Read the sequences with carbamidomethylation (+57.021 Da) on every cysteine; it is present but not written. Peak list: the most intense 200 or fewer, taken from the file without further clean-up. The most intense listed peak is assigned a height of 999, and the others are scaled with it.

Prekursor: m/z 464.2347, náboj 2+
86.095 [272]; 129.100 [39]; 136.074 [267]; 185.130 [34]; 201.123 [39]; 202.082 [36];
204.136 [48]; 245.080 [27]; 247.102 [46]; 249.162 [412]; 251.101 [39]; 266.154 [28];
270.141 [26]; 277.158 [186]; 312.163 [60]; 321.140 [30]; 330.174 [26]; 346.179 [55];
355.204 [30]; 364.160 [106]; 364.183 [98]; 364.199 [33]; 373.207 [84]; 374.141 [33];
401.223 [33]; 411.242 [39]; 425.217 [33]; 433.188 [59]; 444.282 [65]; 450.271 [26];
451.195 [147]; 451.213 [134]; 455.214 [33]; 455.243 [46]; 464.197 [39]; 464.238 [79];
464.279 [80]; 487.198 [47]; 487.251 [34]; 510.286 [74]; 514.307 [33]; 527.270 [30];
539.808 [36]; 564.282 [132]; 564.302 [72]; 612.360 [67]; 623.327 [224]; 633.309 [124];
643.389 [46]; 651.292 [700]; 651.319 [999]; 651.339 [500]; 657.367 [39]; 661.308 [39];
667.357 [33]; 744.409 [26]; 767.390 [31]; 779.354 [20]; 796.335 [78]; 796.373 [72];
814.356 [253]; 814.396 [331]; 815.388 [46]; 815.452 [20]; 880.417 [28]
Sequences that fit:
- IYSLSCGK 0.99
Modifications: only the fixed ones; Elemental formula: C40H66N10O13S; Precursor error: +1.8 ppm; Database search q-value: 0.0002; Taxon: Homo sapiens
Peak identities:
- 86.10: imm L/I
- 136.07: imm Y
- 201.12: int. SL
- 204.14: y2
- 249.16: a2
- 251.10: int. YS
- 277.16: b2
- 346.18: b3-H2O
- 364.16: y3
- 364.18: b3
- 433.19: y4-H2O
- 451.20: y4
- 564.28: y5
- 564.30: b5
- 633.31: y6-H2O
- 651.32: y6
- 796.37: y7-H2O

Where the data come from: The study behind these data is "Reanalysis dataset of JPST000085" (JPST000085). The sample material stems from Homo sapiens. Conditions of this sample: strain: 585A1 induced pluripotent stem cell line; material: cells. The protease used was trypsin. Tandem mass spectra were obtained on TripleTOF 5600.